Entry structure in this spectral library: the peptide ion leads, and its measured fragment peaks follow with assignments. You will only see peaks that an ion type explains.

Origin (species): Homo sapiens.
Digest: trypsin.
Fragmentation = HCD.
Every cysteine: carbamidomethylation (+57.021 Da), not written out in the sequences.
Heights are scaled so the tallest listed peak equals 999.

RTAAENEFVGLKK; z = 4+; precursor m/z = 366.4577
m_z 102.056 relInt 514 ion immonium E
m_z 120.081 relInt 457 ion immonium F
m_z 129.103 relInt 999 ion y1-H2O
m_z 130.087 relInt 210 ion y1-NH3
m_z 147.113 relInt 298 ion y1
m_z 216.098 relInt 92 ion int(EN-CO)
m_z 226.083 relInt 118 ion int(EN-H2O)
m_z 240.146 relInt 64 ion b2-H2O
m_z 244.093 relInt 79 ion int(EN)
m_z 257.198 relInt 73 ion y2-H2O
m_z 258.157 relInt 182 ion b2
m_z 275.208 relInt 205 ion y2
m_z 301.199 relInt 331 ion a3
m_z 329.194 relInt 909 ion b3
m_z 372.236 relInt 435 ion a4
m_z 400.231 relInt 849 ion b4
m_z 401.745 relInt 95 ion y7-H2O++
m_z 445.314 relInt 495 ion y4
m_z 459.263 relInt 67 ion y8-NH3++
m_z 501.279 relInt 85 ion a5
m_z 529.274 relInt 149 ion b5
m_z 544.382 relInt 275 ion y5
m_z 691.452 relInt 142 ion y6
P(correct): 99%

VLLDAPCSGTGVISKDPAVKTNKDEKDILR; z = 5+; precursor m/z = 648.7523
m_z 159.077 relInt 90 ion int(GT)
m_z 175.119 relInt 136 ion y1
m_z 185.165 relInt 999 ion a2
m_z 187.072 relInt 86 ion int(DA)
m_z 199.181 relInt 180 ion int(LL-CO)
m_z 201.123 relInt 154 ion int(IS)
m_z 213.160 relInt 565 ion b2
m_z 216.134 relInt 95 ion int(SK)
m_z 227.175 relInt 73 ion int(LL)
m_z 229.118 relInt 271 ion int(LD)
m_z 230.095 relInt 130 ion int(PC-CO)
m_z 258.091 relInt 211 ion int(PC)
m_z 342.203 relInt 98 ion int(LLD)
m_z 401.287 relInt 141 ion y3
m_z 542.977 relInt 143 ion y14+++
m_z 616.331 relInt 108 ion y10++
m_z 653.029 relInt 90 ion y17+++
m_z 680.386 relInt 135 ion y11++
m_z 773.453 relInt 101 ion y6
m_z 813.962 relInt 697 ion y14++
m_z 824.456 relInt 125 ion y23+++
m_z 824.789 relInt 250 ion y23+++ M+1
m_z 871.477 relInt 207 ion y15++
m_z 877.802 relInt 174 ion y24+++
m_z 888.476 relInt 151 ion y7
m_z 910.153 relInt 125 ion y25+++
m_z 910.480 relInt 286 ion y25+++ M+1
m_z 935.527 relInt 120 ion y16++
m_z 979.047 relInt 128 ion y17++
m_z 979.542 relInt 242 ion y17++ M+1
m_z 1035.589 relInt 113 ion y18++
m_z 1113.620 relInt 133 ion y20++
m_z 1231.673 relInt 86 ion y10
P(correct): 99%